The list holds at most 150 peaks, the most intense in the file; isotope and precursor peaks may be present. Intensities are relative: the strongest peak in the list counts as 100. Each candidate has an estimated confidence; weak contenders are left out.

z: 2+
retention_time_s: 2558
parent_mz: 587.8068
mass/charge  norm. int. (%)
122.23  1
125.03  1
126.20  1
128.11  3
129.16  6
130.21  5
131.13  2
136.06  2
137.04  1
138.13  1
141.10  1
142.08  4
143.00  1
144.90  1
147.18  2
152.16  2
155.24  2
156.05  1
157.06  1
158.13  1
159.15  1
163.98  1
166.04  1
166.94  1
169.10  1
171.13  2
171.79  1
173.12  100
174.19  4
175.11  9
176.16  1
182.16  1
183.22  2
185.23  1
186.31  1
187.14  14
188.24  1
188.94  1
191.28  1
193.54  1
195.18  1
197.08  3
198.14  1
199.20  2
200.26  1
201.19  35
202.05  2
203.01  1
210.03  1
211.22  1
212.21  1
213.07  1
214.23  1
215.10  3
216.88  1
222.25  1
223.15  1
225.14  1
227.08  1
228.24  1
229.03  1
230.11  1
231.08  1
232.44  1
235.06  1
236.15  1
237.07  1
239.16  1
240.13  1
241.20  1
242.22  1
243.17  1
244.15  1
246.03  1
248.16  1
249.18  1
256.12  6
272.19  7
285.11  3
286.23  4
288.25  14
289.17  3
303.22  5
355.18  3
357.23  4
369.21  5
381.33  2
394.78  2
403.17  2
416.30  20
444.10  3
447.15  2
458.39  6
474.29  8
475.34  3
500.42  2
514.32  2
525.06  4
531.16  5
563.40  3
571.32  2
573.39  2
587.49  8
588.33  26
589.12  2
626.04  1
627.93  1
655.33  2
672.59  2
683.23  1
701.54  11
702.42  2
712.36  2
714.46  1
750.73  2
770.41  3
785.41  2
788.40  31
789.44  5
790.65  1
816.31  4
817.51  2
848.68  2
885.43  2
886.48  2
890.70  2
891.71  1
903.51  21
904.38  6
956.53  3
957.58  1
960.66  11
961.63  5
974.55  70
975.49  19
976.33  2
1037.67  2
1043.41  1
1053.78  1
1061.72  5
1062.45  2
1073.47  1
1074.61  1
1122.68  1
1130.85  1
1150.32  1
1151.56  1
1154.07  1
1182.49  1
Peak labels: {"175.11": "y1 +R", "303.22": "y2 +Q", "416.30": "y3 +I", "701.54": "y6 +LGD", "788.40": "y7 +S", "394.78": "y7++", "903.51": "y8 +D", "974.55": "y9 +A", "201.19": "b2 +TV", "272.19": "b3 +A", "474.29": "b5 +DS", "285.11": "y2-H2O", "286.23": "y2-NH3", "571.32": "y5-NH3", "770.41": "y7-H2O", "956.53": "y9-H2O", "369.21": "b4-H2O", "173.12": "a2", "475.34": "b5 M+1", "702.42": "y6 M+1", "789.44": "y7 M+1", "904.38": "y8 M+1", "957.58": "y9-H2O M+1", "975.49": "y9 M+1"}
Candidates:
1. TVADSLGDIQR - 0.99
Molecular formula: C48H83N15O19
Share of listed intensity explained: 59%
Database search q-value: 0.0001
Order taken from the database: T1-V2, L6-D8

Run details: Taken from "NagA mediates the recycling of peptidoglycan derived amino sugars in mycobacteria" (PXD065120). Taxon: Mycolicibacterium smegmatis. Experimental condition: material: whole cells; medium: Middlebrook 7H9; time: mid-exponential phase (OD600 0.8); genotype: wild type. Enzyme: trypsin. Which instrument? Orbitrap Fusion. Expect fragment mass errors of up to 0.5 m/z.